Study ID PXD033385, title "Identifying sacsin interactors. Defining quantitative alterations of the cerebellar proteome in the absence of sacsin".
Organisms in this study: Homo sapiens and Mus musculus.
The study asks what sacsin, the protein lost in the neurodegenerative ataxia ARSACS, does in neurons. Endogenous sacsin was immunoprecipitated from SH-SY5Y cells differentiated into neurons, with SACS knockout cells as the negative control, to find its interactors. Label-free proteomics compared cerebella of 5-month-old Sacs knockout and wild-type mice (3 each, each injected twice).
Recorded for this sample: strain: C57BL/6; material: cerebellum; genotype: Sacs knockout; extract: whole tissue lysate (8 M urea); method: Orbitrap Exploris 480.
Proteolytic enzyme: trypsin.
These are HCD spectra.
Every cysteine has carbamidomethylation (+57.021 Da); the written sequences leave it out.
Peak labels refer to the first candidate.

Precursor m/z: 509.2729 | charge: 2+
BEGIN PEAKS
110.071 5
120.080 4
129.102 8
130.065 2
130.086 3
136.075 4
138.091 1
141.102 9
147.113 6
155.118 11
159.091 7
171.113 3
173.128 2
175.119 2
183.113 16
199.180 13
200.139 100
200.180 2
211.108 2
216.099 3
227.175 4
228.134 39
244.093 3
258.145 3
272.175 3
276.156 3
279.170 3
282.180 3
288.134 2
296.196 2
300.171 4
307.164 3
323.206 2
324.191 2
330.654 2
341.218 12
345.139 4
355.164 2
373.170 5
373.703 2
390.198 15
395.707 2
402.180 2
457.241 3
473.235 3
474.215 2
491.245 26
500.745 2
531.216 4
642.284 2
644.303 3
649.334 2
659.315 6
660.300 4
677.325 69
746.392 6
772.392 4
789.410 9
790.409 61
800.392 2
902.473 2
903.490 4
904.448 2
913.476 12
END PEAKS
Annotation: 147.113 = y1 +K, 276.156 = y2 +E, 390.198 = y3 +N, 491.245 = y4 +T, 677.325 = y5 +W, 790.409 = y6 +I, 395.707 = y6++, 903.490 = y7 +L, 228.134 = b2 +NL, 341.218 = b3 +I, 129.102 = y1-H2O, 130.086 = y1-NH3, 258.145 = y2-H2O, 373.170 = y3-NH3, 473.235 = y4-H2O, 474.215 = y4-NH3, 659.315 = y5-H2O, 660.300 = y5-NH3, 330.654 = y5-NH3++, 772.392 = y6-H2O, 211.108 = b2-NH3, 323.206 = b3-H2O, 324.191 = b3-NH3, 200.139 = a2, 199.180 = internal-LI-CO, 216.099 = internal-TN, 227.175 = internal-LI, 244.093 = internal-NE, 272.175 = internal-IW-CO, 288.134 = internal-WT, 300.171 = internal-IW, 345.139 = internal-TNE, 402.180 = internal-WTN, 531.216 = internal-WTNE, 159.091 = immonium W
ID: NLIWTNEK (99%)
Formula: C46H72N12O14
Theoretical neutral mass: 1016.5291 Da
Cleavages seen: 7 of 7
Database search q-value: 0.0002
Neutral mass: 1016.531 Da
Residues whose order the peaks leave open: none